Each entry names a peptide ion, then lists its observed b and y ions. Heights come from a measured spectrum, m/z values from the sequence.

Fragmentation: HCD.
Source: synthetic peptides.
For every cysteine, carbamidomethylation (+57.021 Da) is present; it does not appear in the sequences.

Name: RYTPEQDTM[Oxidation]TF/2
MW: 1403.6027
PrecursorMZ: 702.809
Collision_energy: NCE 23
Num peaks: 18
166.086 14 y1
267.134 79 y2
320.172 9 b2
414.169 17 y3
421.219 85 b3
496.228 10 b8²⁺
515.217 10 y4
569.745 28 b9²⁺
620.269 84 b10²⁺
630.244 6 y5
647.315 27 b5
758.303 8 y6
775.373 33 b6
890.400 36 b7
984.398 45 y8
991.448 40 b8
1138.483 100 b9
1239.531 12 b10

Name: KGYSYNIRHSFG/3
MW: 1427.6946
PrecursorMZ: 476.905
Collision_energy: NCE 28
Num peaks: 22
186.124 2 b2
223.108 25 y2
310.140 5 y3
358.696 2 y6²⁺
415.717 4 y7²⁺
436.219 5 b4
447.199 3 y4
491.759 6 b8²⁺
497.249 6 y8²⁺
540.765 19 y9²⁺
560.288 32 b9²⁺
599.282 10 b5
603.300 15 y5
603.804 64 b10²⁺
622.296 14 y10²⁺
650.807 100 y11²⁺
677.339 3 b11²⁺
713.325 4 b6
716.384 6 y6
830.427 9 y7
993.490 3 y8
1080.522 5 y9

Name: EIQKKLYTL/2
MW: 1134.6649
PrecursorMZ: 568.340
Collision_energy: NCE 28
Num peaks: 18
132.102 13 y1
233.150 100 y2
243.134 26 b2
371.193 12 b3
396.213 16 y3
447.276 50 y7²⁺
452.269 5 b7²⁺
499.287 2 b4
502.792 44 b8²⁺
503.818 47 y8²⁺
509.297 6 y4
627.382 13 b5
637.392 38 y5
740.466 24 b6
765.487 55 y6
893.545 62 y7
903.530 41 b7
1004.578 9 b8

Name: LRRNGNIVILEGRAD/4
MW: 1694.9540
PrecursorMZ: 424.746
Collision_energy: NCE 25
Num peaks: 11
134.045 42 y1
330.669 8 y6²⁺
356.204 14 b6²⁺
412.746 48 b7²⁺
418.204 34 y4
462.280 100 b8²⁺
518.822 93 b9²⁺
547.247 56 y5
575.364 22 b10²⁺
660.331 38 y6
773.415 12 y7

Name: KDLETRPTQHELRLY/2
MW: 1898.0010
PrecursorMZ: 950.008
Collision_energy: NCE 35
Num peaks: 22
182.081 10 y1
244.129 33 b2
295.165 14 y2
357.213 21 b3
451.266 15 y3
486.256 11 b4
564.350 100 y4
578.809 13 y9²⁺
587.304 6 b5
603.815 25 b10²⁺
656.860 5 y10²⁺
668.336 43 b11²⁺
693.393 17 y5
707.383 66 y11²⁺
724.878 19 b12²⁺
743.405 27 b6
802.929 19 b13²⁺
828.447 95 y13²⁺
830.452 28 y6
885.960 6 y14²⁺
941.505 33 b8
958.510 14 y7

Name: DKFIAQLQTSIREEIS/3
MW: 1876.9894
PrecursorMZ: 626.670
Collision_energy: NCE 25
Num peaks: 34
106.050 34 y1
219.134 12 y2
244.129 6 b2
288.163 1 b5²⁺
348.177 1 y3
352.192 8 b6²⁺
391.198 4 b3
408.734 9 b7²⁺
467.746 3 y8²⁺
472.764 7 b8²⁺
477.219 1 y4
504.282 19 b4
523.287 11 b9²⁺
531.775 4 y9²⁺
566.803 1 b10²⁺
575.319 8 b5
588.317 7 y10²⁺
623.346 1 b11²⁺
633.320 8 y5
652.346 2 y11²⁺
687.865 4 y12²⁺
701.396 5 b12²⁺
703.377 26 b6
746.404 9 y6
765.917 4 b13²⁺
816.461 15 b7
817.941 2 y14²⁺
830.439 100 b14²⁺
833.436 19 y7
886.981 40 b15²⁺
934.484 32 y8
944.520 6 b8
1062.543 8 y9
1175.627 1 y10

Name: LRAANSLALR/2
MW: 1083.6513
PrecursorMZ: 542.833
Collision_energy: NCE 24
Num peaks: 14
175.119 100 y1
270.192 43 b2
341.230 8 b3
359.240 6 y3
399.235 10 b8²⁺
486.291 16 y9²⁺
526.310 14 b5
559.356 14 y5
673.399 14 y6
726.426 13 b7
744.436 18 y7
797.463 51 b8
815.473 85 y8
910.547 81 b9

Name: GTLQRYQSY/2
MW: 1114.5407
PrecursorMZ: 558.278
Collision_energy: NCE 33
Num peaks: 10
159.076 21 b2
182.081 89 y1
269.113 79 y2
556.320 35 b5
716.336 51 y5
719.383 25 b6
844.395 100 y6
847.442 77 b7
934.474 23 b8
957.479 58 y7

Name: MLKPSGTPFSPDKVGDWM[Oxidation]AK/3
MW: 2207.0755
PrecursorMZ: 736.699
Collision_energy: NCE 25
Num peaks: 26
147.113 4 y1
218.150 2 y2
245.132 9 b2
365.185 1 y3
373.227 8 b3
406.720 1 b8²⁺
475.742 3 y8²⁺
551.265 10 y4
581.782 8 y10²⁺
625.298 4 y11²⁺
666.292 1 y5
715.381 30 b7
723.313 7 y6
743.392 5 b14²⁺
747.358 6 y13²⁺
822.381 6 y7
826.393 3 y15²⁺
829.416 8 b16²⁺
869.909 4 y16²⁺
918.435 100 y17²⁺
950.476 3 y8
982.483 8 y18²⁺
1031.492 2 b19²⁺
1039.025 2 y19²⁺
1046.534 2 b10
1162.556 3 y10

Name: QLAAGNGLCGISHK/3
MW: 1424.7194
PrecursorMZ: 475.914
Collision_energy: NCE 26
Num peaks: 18
147.113 34 y1
242.150 5 b2
284.172 4 y2
313.187 5 b3
351.174 24 y6²⁺
371.204 25 y3
436.226 16 y8²⁺
493.248 20 y9²⁺
521.759 88 y10²⁺
541.309 50 y5
557.277 65 y11²⁺
592.796 61 y12²⁺
612.310 17 b7
640.314 7 b13²⁺
649.338 7 y13²⁺
701.340 100 y6
814.424 7 y7
871.445 12 y8